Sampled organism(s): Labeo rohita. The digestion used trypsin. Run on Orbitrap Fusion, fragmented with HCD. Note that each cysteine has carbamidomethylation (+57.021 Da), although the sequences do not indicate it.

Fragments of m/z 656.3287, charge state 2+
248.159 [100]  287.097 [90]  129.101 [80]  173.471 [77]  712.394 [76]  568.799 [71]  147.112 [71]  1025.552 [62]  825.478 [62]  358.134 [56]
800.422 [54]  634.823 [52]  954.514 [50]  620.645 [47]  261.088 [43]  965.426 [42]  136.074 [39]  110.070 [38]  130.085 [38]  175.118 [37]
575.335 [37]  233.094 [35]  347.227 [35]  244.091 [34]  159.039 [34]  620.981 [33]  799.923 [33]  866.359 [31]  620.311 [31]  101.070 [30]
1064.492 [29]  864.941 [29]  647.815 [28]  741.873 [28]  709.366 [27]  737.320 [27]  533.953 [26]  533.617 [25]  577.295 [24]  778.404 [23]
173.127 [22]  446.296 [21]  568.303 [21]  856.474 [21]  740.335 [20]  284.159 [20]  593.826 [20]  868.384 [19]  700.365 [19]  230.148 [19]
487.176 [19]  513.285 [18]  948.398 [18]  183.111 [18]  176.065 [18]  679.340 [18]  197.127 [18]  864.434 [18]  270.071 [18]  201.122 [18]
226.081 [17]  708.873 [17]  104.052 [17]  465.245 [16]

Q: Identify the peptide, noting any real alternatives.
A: (+43.01)-DQAELHEVVTK, probability 85%

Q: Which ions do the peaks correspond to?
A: 101.07 immonium Q; 110.07 immonium H; 129.10 y1-H2O+; 130.09 y1-NH3+; 147.11 y1+; 159.04 b1+; 173.13 internal VT-CO; 183.11 internal VT-H2O; 201.12 internal VT; 230.15 y2-H2O+; 248.16 y2+; 270.07 b2-NH3+; 287.10 b2+; 347.23 y3+; 358.13 b3+; 446.30 y4+; 465.25 internal HEVV; 487.18 b4+; 513.29 y9++; 568.30 y10-H2O++; 568.80 y10-NH3++; 575.34 y5+; 647.82 precursor-NH3++; 712.39 y6+; 737.32 b6+; 825.48 y7+; 866.36 b7+; 948.40 b8-NH3+; 954.51 y8+; 965.43 b8+; 1025.55 y9+; 1064.49 b9+